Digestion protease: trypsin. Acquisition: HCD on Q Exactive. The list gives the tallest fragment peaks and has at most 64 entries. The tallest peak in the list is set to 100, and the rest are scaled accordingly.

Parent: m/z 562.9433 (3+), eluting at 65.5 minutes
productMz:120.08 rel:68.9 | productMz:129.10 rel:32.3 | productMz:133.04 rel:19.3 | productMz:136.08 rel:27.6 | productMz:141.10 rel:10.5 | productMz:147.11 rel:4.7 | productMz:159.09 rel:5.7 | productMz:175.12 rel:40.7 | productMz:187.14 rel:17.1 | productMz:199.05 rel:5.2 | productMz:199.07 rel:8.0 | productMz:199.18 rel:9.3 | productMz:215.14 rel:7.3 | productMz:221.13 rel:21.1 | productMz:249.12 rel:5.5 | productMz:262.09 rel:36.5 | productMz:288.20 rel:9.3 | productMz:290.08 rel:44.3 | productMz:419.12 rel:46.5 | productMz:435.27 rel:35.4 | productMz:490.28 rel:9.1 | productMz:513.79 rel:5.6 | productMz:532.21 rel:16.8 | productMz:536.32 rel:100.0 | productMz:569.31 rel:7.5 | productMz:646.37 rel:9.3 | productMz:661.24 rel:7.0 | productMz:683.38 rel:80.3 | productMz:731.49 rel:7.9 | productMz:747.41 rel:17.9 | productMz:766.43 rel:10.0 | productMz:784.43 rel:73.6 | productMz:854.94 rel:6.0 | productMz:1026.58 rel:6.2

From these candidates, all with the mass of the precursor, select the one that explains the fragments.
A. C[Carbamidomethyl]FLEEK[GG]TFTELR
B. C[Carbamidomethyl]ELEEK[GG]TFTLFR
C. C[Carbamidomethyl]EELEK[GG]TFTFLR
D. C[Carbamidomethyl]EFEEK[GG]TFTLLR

C[Carbamidomethyl]EELEK[GG]TFTFLR, option C. b and y ions matched to peaks: 2 for A, 10 for B, 12 for C and 3 for D.

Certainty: 99%
Identified fragments:
mz,ion
536.32,y4+
683.38,y5+
784.43,y6+
120.08,imm. F
419.12,b3+
290.08,b2+
175.12,y1+
262.09,a2+
435.27,y3+
221.13,internal-TF-CO
133.04,a1+
532.21,b4+
766.43,y6-H2O+
288.20,y2+
569.31,y8-H2O++
661.24,b5+
1026.58,y7+
513.79,y7++
249.12,internal-TF